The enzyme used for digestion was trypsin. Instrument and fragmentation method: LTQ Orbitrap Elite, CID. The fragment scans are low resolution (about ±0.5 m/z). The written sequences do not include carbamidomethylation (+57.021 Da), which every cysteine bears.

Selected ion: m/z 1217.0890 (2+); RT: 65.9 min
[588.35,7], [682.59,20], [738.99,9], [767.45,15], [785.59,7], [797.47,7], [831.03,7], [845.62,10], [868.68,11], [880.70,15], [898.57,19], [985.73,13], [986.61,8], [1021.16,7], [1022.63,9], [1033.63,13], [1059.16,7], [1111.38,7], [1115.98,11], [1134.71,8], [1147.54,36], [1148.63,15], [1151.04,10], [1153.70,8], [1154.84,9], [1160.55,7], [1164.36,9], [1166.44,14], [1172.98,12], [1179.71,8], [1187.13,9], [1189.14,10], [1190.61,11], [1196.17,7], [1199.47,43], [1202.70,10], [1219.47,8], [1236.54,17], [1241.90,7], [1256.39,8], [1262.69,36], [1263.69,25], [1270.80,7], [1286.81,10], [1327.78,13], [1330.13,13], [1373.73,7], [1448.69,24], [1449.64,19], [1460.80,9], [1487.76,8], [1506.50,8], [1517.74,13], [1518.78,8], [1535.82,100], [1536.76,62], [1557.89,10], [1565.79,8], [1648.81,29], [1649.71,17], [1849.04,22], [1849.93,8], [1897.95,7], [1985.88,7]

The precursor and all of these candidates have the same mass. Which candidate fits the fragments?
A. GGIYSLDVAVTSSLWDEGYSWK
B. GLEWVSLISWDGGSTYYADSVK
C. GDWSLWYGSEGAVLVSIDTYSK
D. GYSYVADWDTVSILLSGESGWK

Answer: B (GLEWVSLISWDGGSTYYADSVK). Compare the matched b and y ions: 3 for A, 15 for B, 0 for C and 1 for D.

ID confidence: 99%
Interpreted peaks:
682.59 y6
767.45 b7-H2O
785.59 b7
845.62 y7
880.70 b8-H2O
898.57 b8
985.73 b9
986.61 b9 isotope
1033.63 y9
1147.54 y11
1148.63 y11 isotope
1153.70 b10-H2O
1179.71 y21-H2O++
1262.69 y12
1263.69 y12 isotope
1286.81 b11
1448.69 y13
1449.64 y13 isotope
1487.76 b14
1517.74 y14-H2O
1535.82 y14
1536.76 y14 isotope
1648.81 y15
1649.71 y15 isotope
1849.04 y17
1849.93 y17 isotope
1897.95 b17-NH3
1985.88 b18